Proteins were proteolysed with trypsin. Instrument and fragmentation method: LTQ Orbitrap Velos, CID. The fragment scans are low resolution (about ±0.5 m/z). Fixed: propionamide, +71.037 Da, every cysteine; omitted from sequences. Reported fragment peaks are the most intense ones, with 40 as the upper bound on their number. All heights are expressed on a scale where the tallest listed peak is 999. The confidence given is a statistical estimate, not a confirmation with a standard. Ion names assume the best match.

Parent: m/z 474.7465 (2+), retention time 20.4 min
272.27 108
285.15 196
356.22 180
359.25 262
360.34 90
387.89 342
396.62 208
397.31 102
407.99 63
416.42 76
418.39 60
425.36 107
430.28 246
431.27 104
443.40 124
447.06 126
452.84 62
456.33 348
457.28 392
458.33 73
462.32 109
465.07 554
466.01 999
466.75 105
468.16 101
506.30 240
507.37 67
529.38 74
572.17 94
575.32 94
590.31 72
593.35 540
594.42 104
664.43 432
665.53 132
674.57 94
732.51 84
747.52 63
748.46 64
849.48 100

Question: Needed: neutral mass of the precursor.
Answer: 947.478 Da, calculated as (m/z − 1.00728) × 2.

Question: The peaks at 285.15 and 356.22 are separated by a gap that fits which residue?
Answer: Spacing 71.07 -> alanine (A), residue mass 71.04.

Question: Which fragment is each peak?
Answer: 272.27 y2; 359.25 y3; 506.30 y4; 593.35 y5; 664.43 y6; 849.48 y8; 285.15 b3; 356.22 b4; 443.40 b5; 590.31 b6; 575.32 y5-H2O; 416.42 y8-H2O^2; 425.36 y8^2 or b5-H2O; 466.01 p-H2O^2; 360.34 y3 13C; 507.37 y4 13C; 594.42 y5 13C; 665.53 y6 13C

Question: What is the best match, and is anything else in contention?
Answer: {"VGQASFSPR": "very strong"}

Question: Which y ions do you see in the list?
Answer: y2, y3, y4, y5, y6 and y8.

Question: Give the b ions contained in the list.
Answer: b3, b4, b5 and b6.

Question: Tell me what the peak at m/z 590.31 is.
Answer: The identity of the m/z 590.31 peak is b6: the first 6 residues (VGQASF), charge 1+.

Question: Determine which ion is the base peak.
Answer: mz=466.01; ion=p-H2O^2; description=the whole peptide after loss of water